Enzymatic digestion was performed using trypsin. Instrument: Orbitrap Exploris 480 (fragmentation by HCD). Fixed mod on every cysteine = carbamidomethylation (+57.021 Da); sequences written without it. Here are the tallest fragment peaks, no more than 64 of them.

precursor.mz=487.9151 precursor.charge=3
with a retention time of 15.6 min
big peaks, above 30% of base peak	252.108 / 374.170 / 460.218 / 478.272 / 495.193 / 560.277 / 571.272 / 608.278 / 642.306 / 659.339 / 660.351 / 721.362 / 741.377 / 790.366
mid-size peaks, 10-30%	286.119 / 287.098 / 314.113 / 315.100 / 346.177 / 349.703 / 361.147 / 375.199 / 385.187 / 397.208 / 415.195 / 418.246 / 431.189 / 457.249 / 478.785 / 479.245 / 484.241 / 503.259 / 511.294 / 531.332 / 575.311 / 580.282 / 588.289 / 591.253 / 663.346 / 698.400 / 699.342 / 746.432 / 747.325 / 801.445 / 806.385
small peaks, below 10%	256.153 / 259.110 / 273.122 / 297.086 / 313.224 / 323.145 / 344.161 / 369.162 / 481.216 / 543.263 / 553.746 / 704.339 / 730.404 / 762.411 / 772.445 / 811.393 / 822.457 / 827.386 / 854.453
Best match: NHNELIVASSYSK (confidence 99%)
Calculated mass: 1460.7260 Da; Precursor error: -1.7 ppm; Share of listed intensity explained: 39%; Bond coverage: 8 of 12; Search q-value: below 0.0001; Neutral mass: 1460.723 Da; Residues whose order the peaks leave open: N1-H2, N3-E4, Y11-K13
Fragment assignments: 608.28 = b5; 642.31 = y6; 741.38 = y7; 721.36 = b6; 495.19 = b4; 571.27 = y5; 252.11 = b2; 484.24 = y4; 397.21 = y3; 591.25 = b5-17; 580.28 = a5; 854.45 = y8; 704.34 = b6-17